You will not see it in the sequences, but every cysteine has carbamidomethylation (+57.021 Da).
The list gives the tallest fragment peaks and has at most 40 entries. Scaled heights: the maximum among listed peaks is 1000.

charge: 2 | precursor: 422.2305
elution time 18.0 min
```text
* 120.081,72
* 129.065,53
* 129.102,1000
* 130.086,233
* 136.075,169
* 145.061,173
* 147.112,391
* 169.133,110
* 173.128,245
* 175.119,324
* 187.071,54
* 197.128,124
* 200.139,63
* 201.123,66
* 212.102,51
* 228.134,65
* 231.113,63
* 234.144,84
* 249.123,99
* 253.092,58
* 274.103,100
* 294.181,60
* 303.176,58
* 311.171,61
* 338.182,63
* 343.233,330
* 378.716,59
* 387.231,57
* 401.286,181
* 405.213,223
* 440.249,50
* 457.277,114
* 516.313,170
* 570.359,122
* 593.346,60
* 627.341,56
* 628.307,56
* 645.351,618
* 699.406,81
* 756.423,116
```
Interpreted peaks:
147.112,y1 +K
343.233,y3 +PV
457.277,y4 +N
570.359,y5 +I
699.406,y6 +E
756.423,y7 +G
378.716,y7(2+)
145.061,b2 +SG
274.103,b3 +E
129.102,y1-H2O
130.086,y1-NH3
440.249,y4-NH3
311.171,internal NPV
Top hit: SGEINPVK
Probability: 99%
Next best: none found
Precursor error: -3.9 ppm; Cleavages seen: 6 of 7; Precursor neutral mass: 842.446 Da; Order not shown by the fragments: P6-V7

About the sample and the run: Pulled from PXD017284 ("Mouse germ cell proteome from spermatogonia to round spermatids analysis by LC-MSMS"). The sample material stems from Mus musculus. The protease used was trypsin. Tandem mass spectra were obtained on Q Exactive HF by means of HCD fragmentation.